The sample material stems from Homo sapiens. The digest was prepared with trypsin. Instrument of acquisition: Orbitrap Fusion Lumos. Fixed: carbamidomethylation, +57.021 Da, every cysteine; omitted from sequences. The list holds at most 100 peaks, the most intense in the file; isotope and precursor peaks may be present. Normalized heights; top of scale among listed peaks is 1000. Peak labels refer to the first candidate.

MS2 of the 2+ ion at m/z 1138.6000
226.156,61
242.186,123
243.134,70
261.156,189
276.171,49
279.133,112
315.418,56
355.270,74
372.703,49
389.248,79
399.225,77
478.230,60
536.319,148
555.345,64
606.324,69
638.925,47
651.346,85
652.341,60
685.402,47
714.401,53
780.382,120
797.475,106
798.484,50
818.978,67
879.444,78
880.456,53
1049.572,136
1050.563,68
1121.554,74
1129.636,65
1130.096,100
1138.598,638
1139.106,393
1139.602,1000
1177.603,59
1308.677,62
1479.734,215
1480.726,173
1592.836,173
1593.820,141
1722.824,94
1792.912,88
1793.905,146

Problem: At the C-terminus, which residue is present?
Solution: K, that is, lysine.

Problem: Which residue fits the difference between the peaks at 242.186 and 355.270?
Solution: The peaks are 113.084 apart, matching leucine or isoleucine (L/I) with residue mass 113.084.

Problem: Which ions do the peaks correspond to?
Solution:
y2 +NK 261.156
y3 +K 389.248
y4 +F 536.319
y5 +D 651.346
y6 +E 780.382
y7 +V 879.444
y9 +GL 1049.572
y10 +Q 1177.603
y11 +M 1308.677
y13 +GN 1479.734
y14 +L 1592.836
y16 +AE 1792.912
b2 +LK 242.186
b3 +L 355.270
b5 +EA 555.345
b7 +EL 797.475
parent-NH3^2 1130.096
parent^2 1138.598
int LE 243.134
int FK 276.171
int GLVE 399.225
b7 M+1 798.484
parent^2 M+1 1139.106
parent^2 M+2 1139.602
y13 M+1 1480.726
y16 M+1 1793.905

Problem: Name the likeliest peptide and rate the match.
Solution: LKLEAELGNMQGLVEDFKNK (almost certain)

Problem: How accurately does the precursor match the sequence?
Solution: The m/z calculates to 1138.6014, so the error is -1.2 ppm.